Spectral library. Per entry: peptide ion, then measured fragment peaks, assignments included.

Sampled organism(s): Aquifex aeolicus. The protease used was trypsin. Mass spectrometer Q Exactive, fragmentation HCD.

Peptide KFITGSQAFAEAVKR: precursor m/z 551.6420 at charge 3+
158.093 11 y1-NH3+
159.077 14 internal TG
169.133 12
175.118 18 y1+
185.165 20
197.129 11 internal IT-H2O
199.181 18
201.086 15 internal AE
201.124 14
215.139 16 internal IT
231.114 21
233.166 13
235.107 24
243.132 13
303.216 12 y2+
337.205 18 y6++
356.159 12
402.283 15 y3+
410.739 24 y7++
444.733 30
445.232 31
473.319 44 y4+
484.301 12
522.312 21
582.313 17 y11++
602.361 63 y5+
632.837 29 y12++
673.399 100 y6+
689.374 42 y13++
762.414 27 b7+
778.387 13
791.406 21
820.470 60 y7+
833.453 54 b8+
877.452 18
888.446 18
891.501 38 y8+
896.442 19
1264.686 14
1620.402 11
Conf.: confident, 99%

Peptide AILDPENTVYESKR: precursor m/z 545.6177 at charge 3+
155.081 20
156.077 8
157.134 64 a2+
175.119 16 y1+
177.102 16
185.128 23 b2+
199.108 11 internal PE-CO
201.123 8 internal TV
213.088 8 internal DP
227.103 14 internal PE
260.196 10
331.672 17
381.208 9
408.205 8
416.741 8
448.256 13
503.715 8
537.821 8
563.282 10 y9++
602.799 12 y10-H2O++
611.805 100 y10++
657.297 14
665.297 13
669.319 9 y11++
682.353 30 y5+
694.378 9
694.876 10
724.389 10
726.355 13
738.962 10
739.461 16
762.347 11
781.422 9 y6+
823.373 9
839.414 8
860.494 8
882.477 16 y7+
996.514 17 y8+
1126.546 7
1222.598 8 y10+
Conf.: confident, 99%